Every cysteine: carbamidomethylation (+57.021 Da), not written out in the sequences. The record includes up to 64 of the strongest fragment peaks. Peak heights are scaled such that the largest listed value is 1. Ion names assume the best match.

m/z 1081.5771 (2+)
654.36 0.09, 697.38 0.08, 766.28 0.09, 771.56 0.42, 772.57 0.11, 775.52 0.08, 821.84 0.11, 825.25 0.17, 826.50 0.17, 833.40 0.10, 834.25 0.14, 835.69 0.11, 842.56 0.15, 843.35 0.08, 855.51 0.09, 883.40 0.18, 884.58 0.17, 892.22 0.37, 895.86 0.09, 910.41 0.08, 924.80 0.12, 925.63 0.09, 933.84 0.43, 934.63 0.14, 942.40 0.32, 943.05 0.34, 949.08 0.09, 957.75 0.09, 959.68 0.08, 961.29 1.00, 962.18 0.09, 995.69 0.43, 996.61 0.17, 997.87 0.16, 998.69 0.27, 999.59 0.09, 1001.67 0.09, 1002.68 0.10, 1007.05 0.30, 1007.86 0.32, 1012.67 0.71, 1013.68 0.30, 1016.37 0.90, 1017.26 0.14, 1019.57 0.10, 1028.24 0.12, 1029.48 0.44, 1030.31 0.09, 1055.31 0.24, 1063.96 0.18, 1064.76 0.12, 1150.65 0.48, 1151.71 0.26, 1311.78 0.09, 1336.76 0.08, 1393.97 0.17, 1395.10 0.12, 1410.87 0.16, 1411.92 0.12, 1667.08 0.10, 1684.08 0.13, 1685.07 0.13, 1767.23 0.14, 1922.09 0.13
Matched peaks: 855.51 -> a8, 883.40 -> b8, 892.22 -> b17++, 942.40 -> b18++, 961.29 -> y18++, 995.69 -> b9-NH3, 996.61 -> b9-NH3 13C, 1012.67 -> b9, 1013.68 -> b9 13C, 1016.37 -> b19++, 1150.65 -> y11, 1151.71 -> y11 13C, 1311.78 -> b12, 1336.76 -> y13, 1410.87 -> b13, 1411.92 -> b13 13C, 1684.08 -> b16, 1685.07 -> b16 13C
Proposed peptides:
1) QIPLARFGEPSDVSSVVTFL (confidence 99%)
Modifications: none
Chemical formula: C99H156N24O30
Share of listed intensity explained: 45%
Cleavages seen: 10 of 19
From protein: 3-oxoacyl-[acyl-carrier-protein] reductase FabG (fabG, P51831)
Position in protein: 206-225
Neutral mass: 2161.140 Da
Order not shown by the fragments: Q1-I2, P3-F7, P10-D12, S14-V16

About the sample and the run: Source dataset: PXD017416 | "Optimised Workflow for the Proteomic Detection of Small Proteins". The analysed material came from Bacillus subtilis subsp. subtilis str. 168. Recorded for this sample: strain: 168 trp+; material: cells (intracellular proteins); extract: Lys-C digest; method: LTQ Orbitrap Elite, CID. Precursor fragmentation: CID. Fragment m/z values are accurate only to about 0.5.